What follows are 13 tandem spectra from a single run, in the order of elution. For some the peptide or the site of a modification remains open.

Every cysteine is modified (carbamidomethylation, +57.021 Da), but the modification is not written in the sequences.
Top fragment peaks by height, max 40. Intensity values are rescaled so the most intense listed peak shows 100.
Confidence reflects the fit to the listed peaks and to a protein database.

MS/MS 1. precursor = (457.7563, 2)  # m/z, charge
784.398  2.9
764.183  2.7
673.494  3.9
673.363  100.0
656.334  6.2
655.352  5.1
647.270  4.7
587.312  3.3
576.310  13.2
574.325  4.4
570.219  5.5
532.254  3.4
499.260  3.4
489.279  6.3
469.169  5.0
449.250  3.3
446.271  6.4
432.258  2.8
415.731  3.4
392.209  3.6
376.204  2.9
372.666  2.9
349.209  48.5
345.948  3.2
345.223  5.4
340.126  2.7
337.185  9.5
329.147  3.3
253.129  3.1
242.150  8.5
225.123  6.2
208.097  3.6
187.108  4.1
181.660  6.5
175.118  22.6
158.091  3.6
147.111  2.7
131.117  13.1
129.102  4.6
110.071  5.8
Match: IQPSGSVAR [confident, 99%]
Assignments: y1-NH3 158.091; y1 175.118; internal-SV 187.108; b2-NH3 225.123; b2 242.150; internal-PSGS 329.147; y7++ 337.185; y3 345.223; y8-H2O++ 392.209; y4 432.258; y5 489.279; y6 576.310; y7-H2O 655.352; y7-NH3 656.334; y7 673.363; y8-NH3 784.398
Probably mixed in: DSHETPEQTAVR (3+, m/z 457.22): b3 340.126; y4 446.271; b4 469.169; b5 570.219

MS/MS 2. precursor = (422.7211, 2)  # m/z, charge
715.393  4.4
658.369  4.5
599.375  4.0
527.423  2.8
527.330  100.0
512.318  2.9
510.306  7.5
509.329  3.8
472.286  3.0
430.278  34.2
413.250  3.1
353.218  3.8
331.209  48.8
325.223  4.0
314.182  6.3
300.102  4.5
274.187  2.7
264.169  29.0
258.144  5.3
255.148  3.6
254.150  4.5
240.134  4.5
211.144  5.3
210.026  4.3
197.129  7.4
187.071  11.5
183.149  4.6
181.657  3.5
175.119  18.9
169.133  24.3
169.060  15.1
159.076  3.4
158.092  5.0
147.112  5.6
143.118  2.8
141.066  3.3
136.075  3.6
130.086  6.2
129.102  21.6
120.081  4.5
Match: EGMPVGVR [confident, 99%]
Assignments: y1-NH3 158.092; a2 159.076; b2-H2O 169.060; internal-PV-CO 169.133; y1 175.119; b2 187.071; internal-PV 197.129; internal-PVG 254.150; y5++ 264.169; y2 274.187; b3-H2O 300.102; y3-NH3 314.182; y3 331.209; internal-PVGV 353.218; y4-NH3 413.250; y4 430.278; y5-NH3 510.306; y5 527.330; y6 658.369; y7 715.393

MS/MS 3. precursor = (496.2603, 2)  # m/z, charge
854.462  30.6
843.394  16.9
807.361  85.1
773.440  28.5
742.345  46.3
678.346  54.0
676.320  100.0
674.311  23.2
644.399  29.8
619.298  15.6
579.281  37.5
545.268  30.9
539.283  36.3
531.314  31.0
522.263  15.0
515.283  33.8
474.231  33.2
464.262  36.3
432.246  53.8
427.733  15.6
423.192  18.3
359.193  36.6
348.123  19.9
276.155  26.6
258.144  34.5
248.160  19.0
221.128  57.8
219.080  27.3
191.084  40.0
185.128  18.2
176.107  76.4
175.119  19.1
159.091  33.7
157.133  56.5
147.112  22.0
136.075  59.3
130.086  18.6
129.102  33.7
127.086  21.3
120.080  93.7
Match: M(+15.99)AELVGVEK [confident, 99%]
Assignments: y1-H2O 129.102; y1-NH3 130.086; y1 147.112; a2 191.084; b2 219.080; y2-H2O 258.144; y2 276.155; b3 348.123; y4 432.246; parent-CH4SO++ 464.262; y5 531.314; y6 644.399; y7 773.440
Probably mixed in: FTYGVM(+15.99)EK (2+, m/z 495.73): y3 423.192; y4 522.263; y5 579.281; y6 742.345; y7 843.394

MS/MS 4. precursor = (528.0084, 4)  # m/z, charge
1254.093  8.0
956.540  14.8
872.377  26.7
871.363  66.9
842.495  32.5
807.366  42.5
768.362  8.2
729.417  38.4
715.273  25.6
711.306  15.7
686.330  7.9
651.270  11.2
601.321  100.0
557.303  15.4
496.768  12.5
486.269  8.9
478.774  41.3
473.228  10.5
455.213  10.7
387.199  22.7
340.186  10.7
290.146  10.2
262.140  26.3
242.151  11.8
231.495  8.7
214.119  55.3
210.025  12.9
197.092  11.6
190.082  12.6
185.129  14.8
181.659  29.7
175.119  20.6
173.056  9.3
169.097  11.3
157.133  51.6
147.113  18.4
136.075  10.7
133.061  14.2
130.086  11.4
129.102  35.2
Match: AATAAHYENHGGTGTIAVPDR [probable, 90%]
Assignments: imm(Y) 136.075; y1 175.119; y2 290.146; y3 387.199; y4 486.269; y5 557.303; b7 686.330; b15-H2O++ 711.306
Probably mixed in: VNIKPLEDK (2+, m/z 528.31): y1 147.113; b2 214.119; y2 262.140; y5 601.321; y6 729.417; y7 842.495; y8 956.540

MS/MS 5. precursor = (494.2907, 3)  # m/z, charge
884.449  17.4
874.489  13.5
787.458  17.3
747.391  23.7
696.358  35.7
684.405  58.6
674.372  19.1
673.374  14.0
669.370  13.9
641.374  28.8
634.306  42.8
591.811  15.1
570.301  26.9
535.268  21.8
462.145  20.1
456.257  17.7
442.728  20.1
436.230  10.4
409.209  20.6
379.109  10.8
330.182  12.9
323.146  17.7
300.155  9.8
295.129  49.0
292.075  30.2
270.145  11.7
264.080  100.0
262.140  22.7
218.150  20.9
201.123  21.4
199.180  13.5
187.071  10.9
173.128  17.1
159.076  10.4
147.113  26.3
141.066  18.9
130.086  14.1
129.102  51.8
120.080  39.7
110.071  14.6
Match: RALDNVKPALEVR [probable, 90%]
Assignments: b4 456.257; b5 570.301; a6 641.374; b6 669.370; y6 684.405
Probably mixed in: ADLIGQHIGETEAK (3+, m/z 494.59): y1 147.113; b2 187.071; y2 218.150; b3 300.155; y6 634.306; y7 747.391; y8 884.449

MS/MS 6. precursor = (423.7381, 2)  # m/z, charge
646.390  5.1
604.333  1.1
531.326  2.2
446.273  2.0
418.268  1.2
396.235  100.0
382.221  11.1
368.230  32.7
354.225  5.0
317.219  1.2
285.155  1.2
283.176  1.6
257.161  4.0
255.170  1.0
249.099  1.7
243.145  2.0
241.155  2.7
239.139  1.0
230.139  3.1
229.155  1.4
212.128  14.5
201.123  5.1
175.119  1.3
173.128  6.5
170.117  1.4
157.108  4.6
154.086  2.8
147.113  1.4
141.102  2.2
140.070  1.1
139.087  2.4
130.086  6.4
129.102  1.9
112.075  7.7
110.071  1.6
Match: DSLTAALR [probable, 90%]
Assignments: y1-H2O 157.108; y1 175.119; y5-H2O++ 257.161; y5 531.326

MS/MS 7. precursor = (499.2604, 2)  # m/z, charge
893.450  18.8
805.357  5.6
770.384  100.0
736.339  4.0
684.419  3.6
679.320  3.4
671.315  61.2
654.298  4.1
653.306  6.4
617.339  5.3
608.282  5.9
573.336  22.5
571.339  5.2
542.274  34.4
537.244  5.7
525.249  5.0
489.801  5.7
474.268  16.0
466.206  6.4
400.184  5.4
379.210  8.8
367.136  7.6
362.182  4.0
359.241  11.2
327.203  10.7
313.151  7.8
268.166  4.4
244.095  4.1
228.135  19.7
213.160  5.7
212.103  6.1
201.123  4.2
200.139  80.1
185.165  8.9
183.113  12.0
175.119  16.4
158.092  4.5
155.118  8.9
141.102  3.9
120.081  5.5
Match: NLVEYGFR [confident, 99%]
Assignments: imm(F) 120.081; y1-NH3 158.092; y1 175.119; internal-LV-CO 185.165; a2 200.139; internal-LV 213.160; b2 228.135; b3 327.203; y3-NH3 362.182; y3 379.210; y4-NH3 525.249; y4 542.274; y5-H2O 653.306; y5 671.315; y6 770.384
Probably mixed in: DNHVAAAGSVVDALR (3+, m/z 498.93): y3 359.241; b3 367.136; b4 466.206; y4 474.268; b5 537.244; y5 573.336; b6 608.282; b7 679.320; b8 736.339

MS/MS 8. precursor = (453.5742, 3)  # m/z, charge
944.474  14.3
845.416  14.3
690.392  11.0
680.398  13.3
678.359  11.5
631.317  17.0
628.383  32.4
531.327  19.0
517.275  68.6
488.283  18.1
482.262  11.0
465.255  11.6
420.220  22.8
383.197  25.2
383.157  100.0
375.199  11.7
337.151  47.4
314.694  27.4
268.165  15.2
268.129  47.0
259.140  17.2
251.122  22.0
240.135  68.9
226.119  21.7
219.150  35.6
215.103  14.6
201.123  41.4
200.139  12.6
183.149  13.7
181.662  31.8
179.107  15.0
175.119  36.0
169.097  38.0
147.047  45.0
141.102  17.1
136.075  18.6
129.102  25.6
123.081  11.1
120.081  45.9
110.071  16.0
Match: VFPAVDVNPSGTR [confident, 99%]
Assignments: imm(F) 120.081; y1 175.119; a2 219.150; y5++ 259.140; internal-PAV 268.165; y4 420.220; internal-PAVDV 482.262; y5 517.275; y6 631.317; y8 845.416; y9 944.474

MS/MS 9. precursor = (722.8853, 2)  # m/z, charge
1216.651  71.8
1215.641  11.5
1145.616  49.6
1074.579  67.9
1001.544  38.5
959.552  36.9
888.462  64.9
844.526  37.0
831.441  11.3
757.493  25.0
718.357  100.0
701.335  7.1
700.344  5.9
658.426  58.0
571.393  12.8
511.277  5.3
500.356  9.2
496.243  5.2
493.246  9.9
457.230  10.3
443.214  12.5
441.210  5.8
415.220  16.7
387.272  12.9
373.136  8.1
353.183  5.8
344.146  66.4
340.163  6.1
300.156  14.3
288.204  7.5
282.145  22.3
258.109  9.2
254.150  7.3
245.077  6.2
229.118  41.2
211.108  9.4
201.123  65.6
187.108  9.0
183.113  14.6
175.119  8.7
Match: EVAADDSVSAIVLR [confident, 99%]
Assignments: y1 175.119; internal-SV 187.108; a2 201.123; b2-H2O 211.108; b2 229.118; internal-AAD 258.109; b3-H2O 282.145; y2 288.204; b3 300.156; b4-H2O 353.183; internal-AADD 373.136; y3 387.272; y4 500.356; y5 571.393; y6 658.426; y7 757.493; y8 844.526; y9 959.552; y10 1074.579; y11 1145.616; y12 1216.651
Probably mixed in: VEDVLGLPQNTMK (2+, m/z 722.38): b3 344.146; b4 443.214; y4 493.246; y6 718.357; y7 831.441; y8 888.462; y9 1001.544; y11 1215.641

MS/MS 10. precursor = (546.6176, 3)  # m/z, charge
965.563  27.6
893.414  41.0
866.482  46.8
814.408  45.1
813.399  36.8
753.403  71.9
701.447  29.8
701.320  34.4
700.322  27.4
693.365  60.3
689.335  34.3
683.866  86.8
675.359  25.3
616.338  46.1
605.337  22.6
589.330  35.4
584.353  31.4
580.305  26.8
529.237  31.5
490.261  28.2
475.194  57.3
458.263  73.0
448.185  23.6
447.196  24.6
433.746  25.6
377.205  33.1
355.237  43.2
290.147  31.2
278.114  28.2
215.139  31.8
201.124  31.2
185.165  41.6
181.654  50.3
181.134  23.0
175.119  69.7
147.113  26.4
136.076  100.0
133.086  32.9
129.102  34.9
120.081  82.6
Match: GDVGTGWVLHAEGALR [probable, 90%]
Assignments: y1 175.119; y7++ 377.205; y8++ 433.746; y6 616.338; y13-NH3++ 675.359; y13++ 683.866; y7 753.403; y8 866.482; y9 965.563

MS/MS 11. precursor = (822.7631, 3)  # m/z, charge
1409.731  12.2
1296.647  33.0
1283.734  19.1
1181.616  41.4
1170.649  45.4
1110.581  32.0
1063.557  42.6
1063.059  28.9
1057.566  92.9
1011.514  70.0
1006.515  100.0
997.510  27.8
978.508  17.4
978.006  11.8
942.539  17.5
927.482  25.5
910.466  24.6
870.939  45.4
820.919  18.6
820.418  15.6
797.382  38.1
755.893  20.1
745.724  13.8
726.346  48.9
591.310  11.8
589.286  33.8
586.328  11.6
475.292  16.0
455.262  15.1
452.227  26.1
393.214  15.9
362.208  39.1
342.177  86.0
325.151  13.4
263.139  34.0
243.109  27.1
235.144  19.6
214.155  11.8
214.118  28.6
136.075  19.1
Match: VNQIGTLTETLDAVTLAHHGGYR [confident, 99%]
Assignments: imm(Y) 136.075; b2 214.118; internal-NQ 243.109; b3-NH3 325.151; b3 342.177; y4 452.227; b4 455.262; y5 589.286; y11++ 591.310; y6 726.346; y14++ 755.893; y7 797.382; y15++ 820.418; y15++ isotope 820.919; y16++ 870.939; y8 910.466; y17++ 927.482; y18++ 978.006; y18++ isotope 978.508; y19-H2O++ 997.510; y19++ 1006.515; y9 1011.514; y20++ 1063.059; y20++ isotope 1063.557; y10 1110.581; b11 1170.649; y11 1181.616; y12 1296.647; y13 1409.731

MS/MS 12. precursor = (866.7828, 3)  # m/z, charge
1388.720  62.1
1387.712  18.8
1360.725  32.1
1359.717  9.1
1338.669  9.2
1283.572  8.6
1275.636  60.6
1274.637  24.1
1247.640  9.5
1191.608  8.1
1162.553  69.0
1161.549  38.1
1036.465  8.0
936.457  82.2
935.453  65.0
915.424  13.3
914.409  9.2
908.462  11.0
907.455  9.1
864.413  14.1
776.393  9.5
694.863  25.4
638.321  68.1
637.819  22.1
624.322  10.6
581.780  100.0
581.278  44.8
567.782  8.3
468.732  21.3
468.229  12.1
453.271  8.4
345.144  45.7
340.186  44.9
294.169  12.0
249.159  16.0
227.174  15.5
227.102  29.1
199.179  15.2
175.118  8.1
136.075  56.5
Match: LLVLAGVAHAALADGPSQNDEAFYR [possible, 60%]
Assignments: imm(Y) 136.075; y1 175.118; a2 199.179; b2 227.174; y3-NH3 468.229; y7 914.409; y20-NH3++ 1036.465; y11 1283.572

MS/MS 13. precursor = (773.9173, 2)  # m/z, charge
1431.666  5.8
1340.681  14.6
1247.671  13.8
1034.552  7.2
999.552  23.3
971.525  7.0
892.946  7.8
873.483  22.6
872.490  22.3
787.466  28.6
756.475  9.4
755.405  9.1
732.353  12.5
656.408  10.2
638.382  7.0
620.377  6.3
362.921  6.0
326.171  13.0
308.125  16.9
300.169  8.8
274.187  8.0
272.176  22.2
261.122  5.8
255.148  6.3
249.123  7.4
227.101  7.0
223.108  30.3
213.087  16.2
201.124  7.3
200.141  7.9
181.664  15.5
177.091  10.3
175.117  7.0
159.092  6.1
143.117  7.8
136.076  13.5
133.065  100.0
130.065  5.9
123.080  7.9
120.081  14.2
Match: WLFTPDPSLTITR [probable, 90%]
Assignments: imm(F) 120.081; imm(W) 159.092; y1 175.117; a2 272.176; b2 300.169; y7 787.466; y9 999.552; y11 1247.671

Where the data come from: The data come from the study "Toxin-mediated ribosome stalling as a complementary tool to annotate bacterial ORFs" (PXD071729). Source organism: Mycobacterium tuberculosis H37Rv. The protease here was trypsin. Analysis was carried out on Orbitrap Eclipse.